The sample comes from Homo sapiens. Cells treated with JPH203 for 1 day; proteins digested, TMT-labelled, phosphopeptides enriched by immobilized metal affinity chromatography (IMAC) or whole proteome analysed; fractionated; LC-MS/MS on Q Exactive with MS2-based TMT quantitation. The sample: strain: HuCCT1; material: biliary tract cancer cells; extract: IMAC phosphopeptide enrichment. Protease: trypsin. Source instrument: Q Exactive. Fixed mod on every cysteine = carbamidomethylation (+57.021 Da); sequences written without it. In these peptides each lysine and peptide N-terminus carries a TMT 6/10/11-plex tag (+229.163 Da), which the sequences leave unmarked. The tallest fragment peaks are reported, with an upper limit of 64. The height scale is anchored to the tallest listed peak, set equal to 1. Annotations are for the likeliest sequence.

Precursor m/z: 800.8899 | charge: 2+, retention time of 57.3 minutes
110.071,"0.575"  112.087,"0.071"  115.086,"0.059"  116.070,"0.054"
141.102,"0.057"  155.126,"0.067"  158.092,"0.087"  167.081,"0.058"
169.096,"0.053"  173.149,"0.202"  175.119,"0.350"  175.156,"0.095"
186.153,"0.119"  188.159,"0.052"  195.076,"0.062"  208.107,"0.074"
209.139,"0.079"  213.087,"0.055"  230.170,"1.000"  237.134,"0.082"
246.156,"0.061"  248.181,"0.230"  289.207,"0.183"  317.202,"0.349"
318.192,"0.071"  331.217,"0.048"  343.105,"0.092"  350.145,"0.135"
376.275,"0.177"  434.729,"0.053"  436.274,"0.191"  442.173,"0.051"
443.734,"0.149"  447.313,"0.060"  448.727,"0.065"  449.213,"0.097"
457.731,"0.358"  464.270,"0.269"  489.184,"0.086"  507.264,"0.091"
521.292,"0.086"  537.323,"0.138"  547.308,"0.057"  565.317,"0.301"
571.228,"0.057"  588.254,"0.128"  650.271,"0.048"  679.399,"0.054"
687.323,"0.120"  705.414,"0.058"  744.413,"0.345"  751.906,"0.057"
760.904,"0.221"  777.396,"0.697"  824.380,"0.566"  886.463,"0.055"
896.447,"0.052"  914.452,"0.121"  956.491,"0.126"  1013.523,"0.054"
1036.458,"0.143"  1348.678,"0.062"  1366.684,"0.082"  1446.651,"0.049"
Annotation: 110.071: immonium H, 112.087: immonium R-17, 158.092: y(1)-17, 175.119: y(1), 209.139: int. HV-28, 213.087: int. PD, 230.170: tag ion, 237.134: int. HV, 246.156: y(2), 289.207: a(1), 317.202: b(1), 343.105: int. VY(+79.97), 350.145: int. PDH, 436.274: a(2), 442.173: int. VVY(+79.97), 448.727: b(6)-18^2, 449.213: int. PDHV, 457.731: b(6)^2, 464.270: b(2), 489.184: y(3), 507.264: b(7)^2, 537.323: a(3), 547.308: b(3)-18, 565.317: b(3), 571.228: y(4)-17, 588.254: y(4), 687.323: y(5), 751.906: parent-98^2, 777.396: b(5), 824.380: y(6), 886.463: a(6), 896.447: b(6)-18, 914.452: b(6), 1013.523: b(7), 1036.458: y(8)
Candidate peptides:
- SFTPDHVVY(+79.97)AR (99%)
Theoretical neutral mass: 1599.7649 Da
Error: +0.2 ppm
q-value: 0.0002
From protein: Caveolae-associated protein 1 (CAVIN1, Q6NZI2)
Protein positions: 300-310
Observed mass: 1599.765 Da
Order taken from the database: P4-D5